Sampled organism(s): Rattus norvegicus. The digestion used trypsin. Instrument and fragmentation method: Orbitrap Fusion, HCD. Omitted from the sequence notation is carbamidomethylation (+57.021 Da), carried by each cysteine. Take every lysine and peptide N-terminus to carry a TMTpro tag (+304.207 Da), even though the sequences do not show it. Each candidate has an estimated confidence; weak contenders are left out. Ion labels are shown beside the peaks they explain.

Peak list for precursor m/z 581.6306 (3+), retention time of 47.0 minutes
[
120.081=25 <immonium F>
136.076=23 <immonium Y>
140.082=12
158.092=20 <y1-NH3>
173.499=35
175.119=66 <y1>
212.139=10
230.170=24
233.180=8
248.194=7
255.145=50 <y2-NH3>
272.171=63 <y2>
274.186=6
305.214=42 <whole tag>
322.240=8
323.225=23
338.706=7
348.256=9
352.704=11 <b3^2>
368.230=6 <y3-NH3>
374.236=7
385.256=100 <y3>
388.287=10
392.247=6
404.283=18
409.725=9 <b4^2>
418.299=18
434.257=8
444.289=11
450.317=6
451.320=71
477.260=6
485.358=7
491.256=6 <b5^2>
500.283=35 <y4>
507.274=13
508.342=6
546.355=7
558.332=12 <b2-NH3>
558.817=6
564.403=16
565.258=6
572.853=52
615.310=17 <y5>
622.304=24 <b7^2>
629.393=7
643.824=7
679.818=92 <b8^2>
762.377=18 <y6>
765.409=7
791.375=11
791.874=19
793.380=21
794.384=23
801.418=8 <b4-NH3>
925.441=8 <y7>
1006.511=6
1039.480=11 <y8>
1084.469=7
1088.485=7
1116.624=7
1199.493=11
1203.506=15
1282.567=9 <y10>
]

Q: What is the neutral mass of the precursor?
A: Multiplying (m/z − 1.00728) by 3 gives a neutral mass of 1741.870 Da.

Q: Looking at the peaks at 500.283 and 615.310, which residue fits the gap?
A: They sit 115.027 apart, and that matches aspartate (D) (residue mass 115.027).

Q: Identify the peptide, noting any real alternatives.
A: RNENYFDDIPR
How sure: firm